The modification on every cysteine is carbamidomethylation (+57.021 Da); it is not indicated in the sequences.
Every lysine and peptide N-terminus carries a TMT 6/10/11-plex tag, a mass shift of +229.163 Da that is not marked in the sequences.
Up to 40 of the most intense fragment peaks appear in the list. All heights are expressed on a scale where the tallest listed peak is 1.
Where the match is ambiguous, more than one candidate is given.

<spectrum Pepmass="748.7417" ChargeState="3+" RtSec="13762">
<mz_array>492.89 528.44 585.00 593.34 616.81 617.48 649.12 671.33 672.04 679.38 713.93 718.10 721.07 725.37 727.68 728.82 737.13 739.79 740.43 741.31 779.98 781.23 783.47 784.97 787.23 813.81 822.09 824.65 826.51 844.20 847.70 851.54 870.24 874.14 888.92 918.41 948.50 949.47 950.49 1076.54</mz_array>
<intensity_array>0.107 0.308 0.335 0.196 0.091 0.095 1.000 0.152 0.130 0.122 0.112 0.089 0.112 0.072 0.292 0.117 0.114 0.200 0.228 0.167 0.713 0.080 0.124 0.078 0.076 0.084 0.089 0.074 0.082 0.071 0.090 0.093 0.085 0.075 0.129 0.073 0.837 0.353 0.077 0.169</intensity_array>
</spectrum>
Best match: IIHFPM[Oxidation]ALQPGDIFFPR - very strong
Modified residues: oxidation on M6; Molecular formula: C105[13C]4H163N24[15N]O24S; Error: -4.2 ppm; Bonds covered: 8 of 16; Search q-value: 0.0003; Protein's organism: Rattus norvegicus; Observed mass: 2243.203 Da; Cleavage: one end was not made by the enzyme
Peaks accounted for:
ion	m/z
y5	679.38
y7	851.54
y8	948.50
y9	1076.54
y14^2	826.51
b3	593.34
b4	740.43
b6^2	492.89
b7^2	528.44
b8^2	585.00
b9^2	649.12
b12^2	783.47
y8+i	949.47

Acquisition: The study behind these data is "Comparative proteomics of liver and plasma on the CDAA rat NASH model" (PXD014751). This sample is of Rattus norvegicus origin. Protein digestion was performed with trypsin. Instrument: Orbitrap Fusion Lumos, CID. Fragment masses are of low resolution, good to about 0.5 m/z.